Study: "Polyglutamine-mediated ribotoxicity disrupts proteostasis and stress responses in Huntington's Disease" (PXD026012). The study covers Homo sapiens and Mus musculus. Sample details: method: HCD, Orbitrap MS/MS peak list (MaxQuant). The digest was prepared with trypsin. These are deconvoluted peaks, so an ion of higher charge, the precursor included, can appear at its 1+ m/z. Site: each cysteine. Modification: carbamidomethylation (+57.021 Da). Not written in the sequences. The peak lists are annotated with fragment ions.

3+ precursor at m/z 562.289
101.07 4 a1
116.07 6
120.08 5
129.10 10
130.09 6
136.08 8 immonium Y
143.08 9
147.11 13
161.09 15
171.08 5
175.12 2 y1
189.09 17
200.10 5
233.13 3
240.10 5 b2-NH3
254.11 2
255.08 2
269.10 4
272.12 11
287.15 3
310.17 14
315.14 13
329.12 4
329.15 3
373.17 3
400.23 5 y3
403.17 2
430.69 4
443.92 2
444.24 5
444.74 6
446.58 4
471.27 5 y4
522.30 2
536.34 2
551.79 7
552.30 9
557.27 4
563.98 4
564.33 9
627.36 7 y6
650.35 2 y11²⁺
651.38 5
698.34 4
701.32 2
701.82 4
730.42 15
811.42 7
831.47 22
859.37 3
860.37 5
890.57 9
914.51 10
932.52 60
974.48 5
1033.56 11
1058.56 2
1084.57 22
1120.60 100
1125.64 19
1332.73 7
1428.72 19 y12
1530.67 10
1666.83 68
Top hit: QQEQRYPQGVAPQR
Estimated confidence: fairly confident
Alternative assignments: none
PTMs: none
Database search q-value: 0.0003
From protein: Insulin-like growth factor 2 mRNA-binding protein 2 (Igf2bp2, Q5SF07)
Protein positions: 577-590
Observed mass: 1683.845 Da